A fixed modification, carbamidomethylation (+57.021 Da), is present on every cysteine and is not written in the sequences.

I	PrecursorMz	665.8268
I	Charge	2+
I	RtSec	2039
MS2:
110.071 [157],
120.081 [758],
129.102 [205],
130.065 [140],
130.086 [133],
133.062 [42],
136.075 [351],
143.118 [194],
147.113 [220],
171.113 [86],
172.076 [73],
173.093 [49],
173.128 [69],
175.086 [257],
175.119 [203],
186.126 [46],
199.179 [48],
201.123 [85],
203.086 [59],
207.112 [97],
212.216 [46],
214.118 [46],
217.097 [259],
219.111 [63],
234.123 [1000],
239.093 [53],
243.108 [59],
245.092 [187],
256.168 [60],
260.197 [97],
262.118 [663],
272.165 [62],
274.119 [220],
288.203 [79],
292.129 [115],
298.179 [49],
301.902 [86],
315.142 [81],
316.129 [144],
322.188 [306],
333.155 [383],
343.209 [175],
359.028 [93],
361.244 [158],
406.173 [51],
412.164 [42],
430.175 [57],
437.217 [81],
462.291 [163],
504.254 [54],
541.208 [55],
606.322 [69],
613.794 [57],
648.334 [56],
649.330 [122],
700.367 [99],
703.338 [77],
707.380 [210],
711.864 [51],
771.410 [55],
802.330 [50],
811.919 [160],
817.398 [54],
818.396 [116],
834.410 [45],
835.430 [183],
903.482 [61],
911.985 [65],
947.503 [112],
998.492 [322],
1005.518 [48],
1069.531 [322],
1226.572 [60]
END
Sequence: NFAYQNMTTIK
Reliability: high
Molecular formula: C59H91N15O18S
Calculated monoisotopic mass: 1329.6387 Da
Error: +0.2 ppm
Matched intensity: 55%
Precursor neutral mass: 1329.639 Da
Residues whose order the peaks leave open: N1-F2, N6-M7
Peak identities:
- 120.081: imm F
- 129.102: y1-H2O+
- 130.086: y1-NH3+
- 136.075: imm Y
- 147.113: y1+
- 219.111: int. FA
- 234.123: a2+
- 243.108: int. QN
- 245.092: b2-NH3+
- 260.197: y2+
- 262.118: b2+
- 292.129: int. YQ
- 315.142: b3-H2O+
- 316.129: b3-NH3+
- 333.155: b3+
- 361.244: y3+
- 406.173: int. YQN
- 462.291: y4+
- 707.380: y6+
- 835.430: y7+
- 998.492: y8+
- 1069.531: y9+

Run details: The digest was prepared with trypsin. Mass spectrometer: Q Exactive. Fragmentation method: HCD.